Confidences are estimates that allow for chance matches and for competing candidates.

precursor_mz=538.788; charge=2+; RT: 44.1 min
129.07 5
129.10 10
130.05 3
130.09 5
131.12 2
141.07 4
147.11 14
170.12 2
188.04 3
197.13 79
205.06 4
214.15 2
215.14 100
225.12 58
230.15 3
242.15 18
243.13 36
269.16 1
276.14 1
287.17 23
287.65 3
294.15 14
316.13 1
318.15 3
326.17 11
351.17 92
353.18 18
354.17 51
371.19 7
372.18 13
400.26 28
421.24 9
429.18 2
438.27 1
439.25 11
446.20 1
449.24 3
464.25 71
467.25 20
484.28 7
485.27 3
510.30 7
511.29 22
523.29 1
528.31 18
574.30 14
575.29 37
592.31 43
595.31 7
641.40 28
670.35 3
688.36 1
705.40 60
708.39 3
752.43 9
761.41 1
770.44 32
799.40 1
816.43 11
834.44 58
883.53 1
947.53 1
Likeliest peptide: ELELQIGM[Oxidation]K, very strong, 99%
Elemental formula: C46H81N11O16S; Monoisotopic mass: 1075.5583 Da; Matched intensity: 81%; Backbone bonds with an ion: 8 of 8; Protein's organism: Homo sapiens
What each peak is: 147.11 [y1], 294.15 [y2], 351.17 [y3], 464.25 [y4], 592.31 [y5], 705.40 [y6], 834.44 [y7], 947.53 [y8], 243.13 [b2], 372.18 [b3], 129.10 [y1-H2O], 130.09 [y1-NH3], 230.15 [y2-CH4SO], 276.14 [y2-H2O], 287.17 [y3-CH4SO], 400.26 [y4-CH4SO], 528.31 [y5-CH4SO], 575.29 [y5-NH3], 641.40 [y6-CH4SO], 688.36 [y6-NH3], 770.44 [y7-CH4SO], 816.43 [y7-H2O], 225.12 [b2-H2O], 354.17 [b3-H2O], 467.25 [b4-H2O], 595.31 [b5-H2O], 708.39 [b6-H2O], 215.14 [a2], 205.06 [GM[Oxidation] internal], 214.15 [LQ-CO internal], 242.15 [LQ internal], 318.15 [IGM[Oxidation] internal], 353.18 [ELQ-H2O internal], 371.19 [ELQ internal], 484.28 [LELQ internal]

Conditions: Sample: Homo sapiens. The protease here was trypsin. The fragmentation method was HCD.